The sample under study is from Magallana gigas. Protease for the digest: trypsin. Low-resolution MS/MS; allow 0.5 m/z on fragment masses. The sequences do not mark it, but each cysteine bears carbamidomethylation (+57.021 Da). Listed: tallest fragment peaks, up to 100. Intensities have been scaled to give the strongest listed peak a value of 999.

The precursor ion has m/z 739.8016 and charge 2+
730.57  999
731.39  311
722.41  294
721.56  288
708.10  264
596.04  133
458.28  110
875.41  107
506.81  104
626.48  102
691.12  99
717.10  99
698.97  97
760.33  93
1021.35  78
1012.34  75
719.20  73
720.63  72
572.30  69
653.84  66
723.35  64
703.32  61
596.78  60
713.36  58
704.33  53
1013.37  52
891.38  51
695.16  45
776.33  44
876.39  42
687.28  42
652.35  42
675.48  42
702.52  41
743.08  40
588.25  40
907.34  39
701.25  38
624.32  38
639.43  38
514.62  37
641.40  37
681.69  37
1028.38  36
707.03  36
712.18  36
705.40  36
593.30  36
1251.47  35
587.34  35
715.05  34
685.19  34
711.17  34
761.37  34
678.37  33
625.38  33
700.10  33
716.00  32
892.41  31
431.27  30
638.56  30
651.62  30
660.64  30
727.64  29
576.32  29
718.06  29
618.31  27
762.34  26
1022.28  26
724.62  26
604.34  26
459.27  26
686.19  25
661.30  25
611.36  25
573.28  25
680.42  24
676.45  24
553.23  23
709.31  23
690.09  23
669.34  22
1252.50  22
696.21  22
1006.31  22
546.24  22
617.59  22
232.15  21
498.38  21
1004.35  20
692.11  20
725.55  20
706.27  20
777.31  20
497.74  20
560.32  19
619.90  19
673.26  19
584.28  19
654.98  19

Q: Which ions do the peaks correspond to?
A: {"232.15": "y(2)", "458.28": "y(4)", "459.27": "y(4) M+1", "560.32": "a(5)", "572.30": "y(5)", "573.28": "y(5) M+1", "588.25": "b(5)", "685.19": "b(6)-H2O", "703.32": "b(6)", "730.57": "precursor-H2O^2", "760.33": "b(7)", "761.37": "b(7) M+1", "776.33": "y(7)", "777.31": "y(7) M+1", "891.38": "y(8)", "892.41": "y(8) M+1", "907.34": "b(8)", "1004.35": "b(9)-NH3", "1021.35": "b(9)", "1022.28": "b(9) M+1", "1028.38": "y(9)"}

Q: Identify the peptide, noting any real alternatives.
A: GTEYHDGM[Oxidation]NPEGR, 0.99

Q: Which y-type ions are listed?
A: y2, y4, y5, y7, y8 and y9.

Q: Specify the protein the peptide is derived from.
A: Transglutaminase-like domain-containing protein (A0A8W8K4D7), residues 622 to 634 (other genes whose proteins hold it: 4).